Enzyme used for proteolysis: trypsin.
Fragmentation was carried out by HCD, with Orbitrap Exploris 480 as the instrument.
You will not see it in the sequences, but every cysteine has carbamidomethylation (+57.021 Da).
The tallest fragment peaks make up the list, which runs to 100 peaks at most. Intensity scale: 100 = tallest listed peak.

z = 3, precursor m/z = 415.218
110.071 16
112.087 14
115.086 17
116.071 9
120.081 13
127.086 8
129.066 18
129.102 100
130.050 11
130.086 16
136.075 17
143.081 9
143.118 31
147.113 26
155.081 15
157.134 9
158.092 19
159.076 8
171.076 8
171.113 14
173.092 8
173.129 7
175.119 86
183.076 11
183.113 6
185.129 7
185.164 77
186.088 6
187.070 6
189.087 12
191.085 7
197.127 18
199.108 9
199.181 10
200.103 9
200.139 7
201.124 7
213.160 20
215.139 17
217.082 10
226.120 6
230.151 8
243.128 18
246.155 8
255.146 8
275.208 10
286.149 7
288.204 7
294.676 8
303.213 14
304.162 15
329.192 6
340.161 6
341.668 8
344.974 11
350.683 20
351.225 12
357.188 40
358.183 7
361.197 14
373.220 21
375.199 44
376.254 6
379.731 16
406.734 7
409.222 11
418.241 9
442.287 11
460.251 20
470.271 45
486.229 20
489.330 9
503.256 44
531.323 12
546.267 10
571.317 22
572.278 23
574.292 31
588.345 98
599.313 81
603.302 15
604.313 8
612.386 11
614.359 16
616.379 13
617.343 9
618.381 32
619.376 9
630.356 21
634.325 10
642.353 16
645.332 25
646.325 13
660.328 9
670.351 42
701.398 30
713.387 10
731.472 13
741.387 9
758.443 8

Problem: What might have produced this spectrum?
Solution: RAELEAAQAER (confidence 99%)

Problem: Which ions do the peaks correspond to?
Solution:
175.119,y1
599.313,b5
470.271,b4
375.199,y3
503.256,y4
670.351,b6
357.188,b3
574.292,y5
645.332,y6
571.317,a5
486.229,y4-NH3
158.092,y1-NH3
243.128,y4-H2O++
642.353,a6
304.162,y2
112.087,imm R-NH3
741.387,b7
286.149,y2-H2O
329.192,a3
340.161,b3-NH3

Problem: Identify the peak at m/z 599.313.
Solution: It is b5 at m/z 599.313: the first 5 residues (RAELE), charge 1+.

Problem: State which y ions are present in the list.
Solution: y1, y2, y3, y4, y5 and y6.